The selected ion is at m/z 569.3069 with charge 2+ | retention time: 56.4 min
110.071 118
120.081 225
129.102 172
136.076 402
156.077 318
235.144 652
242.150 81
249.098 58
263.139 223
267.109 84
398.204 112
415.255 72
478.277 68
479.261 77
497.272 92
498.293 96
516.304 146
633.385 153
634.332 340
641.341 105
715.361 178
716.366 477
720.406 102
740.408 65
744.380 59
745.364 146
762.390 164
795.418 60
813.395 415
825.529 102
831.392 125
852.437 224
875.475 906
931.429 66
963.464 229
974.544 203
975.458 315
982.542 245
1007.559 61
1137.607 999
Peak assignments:
  156.077 y1
  398.204 y3
  497.272 y4
  634.332 y5
  762.390 y6
  875.475 y7
  974.544 y8
  263.139 b2
  641.341 b5
  740.408 b6
  982.542 b8
  267.109 y2-18
  479.261 y4-18
  744.380 y6-18
  745.364 y6-17
  235.144 a2
  1137.607 parent
  242.150 internal-IQ
  478.277 internal-VIQH
  110.071 imm(H)
  136.076 imm(Y)
Possible sequences:
  YVIQHVLEH (99%)
Modified residues: none; Formula: C53H80N14O14; Theoretical neutral mass: 1136.5978 Da; Precursor error: +1.2 ppm; Bond coverage: 7 of 8; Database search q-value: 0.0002

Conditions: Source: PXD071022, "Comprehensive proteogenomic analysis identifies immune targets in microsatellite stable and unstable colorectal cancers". The sample was obtained from Homo sapiens. Experimental condition: material: primary tumor tissue (colon); clinical group: colorectal adenocarcinoma; extract: HLA class I peptides (W6/32 immunoprecipitation). The workflow contained no protease digestion step. The instrument in this experiment was Orbitrap Ascend.